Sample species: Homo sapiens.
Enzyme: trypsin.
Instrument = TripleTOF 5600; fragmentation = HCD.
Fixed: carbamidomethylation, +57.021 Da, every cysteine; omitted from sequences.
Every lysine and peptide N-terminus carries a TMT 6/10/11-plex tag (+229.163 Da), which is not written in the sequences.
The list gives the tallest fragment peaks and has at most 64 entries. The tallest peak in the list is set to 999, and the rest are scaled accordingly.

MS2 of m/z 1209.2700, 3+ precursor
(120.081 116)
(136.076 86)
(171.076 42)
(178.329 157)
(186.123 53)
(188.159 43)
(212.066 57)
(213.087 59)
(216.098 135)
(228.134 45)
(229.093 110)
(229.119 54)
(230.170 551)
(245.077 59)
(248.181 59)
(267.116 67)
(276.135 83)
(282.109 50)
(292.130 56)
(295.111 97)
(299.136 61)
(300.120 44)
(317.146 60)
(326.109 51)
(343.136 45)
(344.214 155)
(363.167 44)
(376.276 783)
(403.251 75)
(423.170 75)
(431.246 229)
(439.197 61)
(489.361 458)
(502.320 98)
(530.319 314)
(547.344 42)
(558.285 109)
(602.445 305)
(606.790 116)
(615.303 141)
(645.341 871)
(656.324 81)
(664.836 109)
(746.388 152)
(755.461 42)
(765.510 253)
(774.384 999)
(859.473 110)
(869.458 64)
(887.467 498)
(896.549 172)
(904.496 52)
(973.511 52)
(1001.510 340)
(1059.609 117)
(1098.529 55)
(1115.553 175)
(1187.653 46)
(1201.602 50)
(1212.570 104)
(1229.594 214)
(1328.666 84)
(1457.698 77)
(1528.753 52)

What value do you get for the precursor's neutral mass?
Neutral mass: 3624.788 Da; formula: (m/z − 1.00728) × 3.

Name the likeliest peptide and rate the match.
NSVDELNNNVEAVSQTSSSSFQYMYLLK (prob. 0.90)

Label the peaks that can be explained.
376.28 is y1; 489.36 is y2; 602.45 is y3; 765.51 is y4; 896.55 is y5; 1059.61 is y6; 344.21 is b1; 431.25 is b2; 530.32 is b3; 645.34 is b4; 774.38 is b5; 887.47 is b6; 1001.51 is b7; 1115.55 is b8; 1229.59 is b9; 1328.67 is b10; 1457.70 is b11; 1528.75 is b12; 746.39 is y10-NH3++; 869.46 is b6-H2O; 1098.53 is b8-NH3; 1212.57 is b9-NH3; 403.25 is a2; 502.32 is a3; 859.47 is a6; 973.51 is a7; 1201.60 is a9; 216.10 is internal SQ; 228.13 is internal LN; 229.09 is internal NN; 229.12 is internal VE; 245.08 is internal DE; 267.12 is internal YM-CO; 276.14 is internal FQ; 292.13 is internal QY; 295.11 is internal YM; 299.14 is internal SQT-H2O; 317.15 is internal SQT; 343.14 is internal NNN; 363.17 is internal SFQ; 423.17 is internal QYM; 439.20 is internal FQY; 120.08 is Imm-F; 136.08 is Imm-Y; 230.17 is whole tag

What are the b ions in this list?
b1, b2, b3, b4, b5, b6, b7, b8, b9, b10, b11 and b12.

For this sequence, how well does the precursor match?
-3.9 ppm, based on a calculated m/z of 1209.2747.